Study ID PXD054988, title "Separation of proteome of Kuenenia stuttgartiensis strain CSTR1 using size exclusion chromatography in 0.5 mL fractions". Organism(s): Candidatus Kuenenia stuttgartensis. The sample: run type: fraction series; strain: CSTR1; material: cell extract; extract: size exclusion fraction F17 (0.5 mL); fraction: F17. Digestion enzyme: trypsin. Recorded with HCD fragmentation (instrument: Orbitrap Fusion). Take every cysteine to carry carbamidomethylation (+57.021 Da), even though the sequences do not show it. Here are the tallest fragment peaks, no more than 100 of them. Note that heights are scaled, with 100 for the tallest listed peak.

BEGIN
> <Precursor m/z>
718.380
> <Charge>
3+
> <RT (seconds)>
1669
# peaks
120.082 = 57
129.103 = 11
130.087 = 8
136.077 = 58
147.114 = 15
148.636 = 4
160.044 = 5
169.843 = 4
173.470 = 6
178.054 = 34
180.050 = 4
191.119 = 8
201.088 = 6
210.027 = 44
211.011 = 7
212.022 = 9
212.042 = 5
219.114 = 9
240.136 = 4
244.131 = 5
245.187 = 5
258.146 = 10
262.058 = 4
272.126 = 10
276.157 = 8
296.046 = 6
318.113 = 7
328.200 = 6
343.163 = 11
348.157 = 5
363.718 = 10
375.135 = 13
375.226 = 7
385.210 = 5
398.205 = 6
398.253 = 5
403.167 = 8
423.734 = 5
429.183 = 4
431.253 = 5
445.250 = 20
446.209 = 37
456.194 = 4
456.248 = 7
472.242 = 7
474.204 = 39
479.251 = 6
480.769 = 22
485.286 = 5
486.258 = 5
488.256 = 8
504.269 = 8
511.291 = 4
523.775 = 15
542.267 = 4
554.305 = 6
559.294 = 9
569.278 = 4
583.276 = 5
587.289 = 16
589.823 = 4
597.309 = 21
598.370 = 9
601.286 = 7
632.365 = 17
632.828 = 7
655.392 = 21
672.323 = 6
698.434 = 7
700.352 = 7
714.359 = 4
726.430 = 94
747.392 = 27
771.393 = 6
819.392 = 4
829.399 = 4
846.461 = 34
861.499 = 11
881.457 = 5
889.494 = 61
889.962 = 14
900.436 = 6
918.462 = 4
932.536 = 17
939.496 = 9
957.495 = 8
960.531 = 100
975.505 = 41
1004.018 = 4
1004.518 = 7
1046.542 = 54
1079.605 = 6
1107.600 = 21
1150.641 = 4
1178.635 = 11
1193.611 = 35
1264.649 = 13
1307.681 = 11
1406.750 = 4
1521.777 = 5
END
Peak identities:
* 960.531 = b9
* 726.430 = b7
* 889.494 = b8
* 136.077 = immonium Y
* 120.082 = immonium F
* 1046.542 = y9
* 975.505 = y8
* 1193.611 = y10
* 846.461 = y7
* 747.392 = y6
* 480.769 = b9++
* 1107.600 = b10
* 597.309 = y10++
* 655.392 = b6
* 445.250 = b8++
* 632.365 = y5
* 932.536 = a9
* 147.114 = y1
* 523.775 = y9++
* 889.962 = b16++
* 1264.649 = y11
* 1307.681 = b12
* 129.103 = y1-H2O
* 1178.635 = b11
* 861.499 = a8
* 258.146 = y2-H2O
* 363.718 = b7++
* 598.370 = b5
* 219.114 = AF internal
* 939.496 = b17++
* 191.119 = b3-NH3++
* 504.269 = y4
* 276.157 = y2
* 130.087 = y1-NH3
* 957.495 = y8-H2O
* 488.256 = y8++
* 698.434 = a7
* 1004.518 = b18++ M+1
* 375.226 = y3
* 632.828 = y11++
* 472.242 = EVDK internal
* 1079.605 = a10
* 479.251 = y8-H2O++
* 554.305 = b10++
* 201.088 = AE internal
* 328.200 = b6++
* 423.734 = y7++
* 485.286 = b4
* 244.131 = DK internal
* 398.253 = b3
* 486.258 = y4-H2O
* 348.157 = FAE internal
* 1521.777 = b14
* 1406.750 = b13
* 589.823 = b11++
* 1004.018 = b18++
* 714.359 = y12++
* 1150.641 = a11
Interpretation: RLQSIGAYAFAEVDKEVEK
ID confidence: 99%
Chemical formula: C96H153N25O31
Theoretical neutral mass: 2152.1164 Da
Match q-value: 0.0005
Species: Kuenenia stuttgartiensis
Measured neutral mass: 2152.118 Da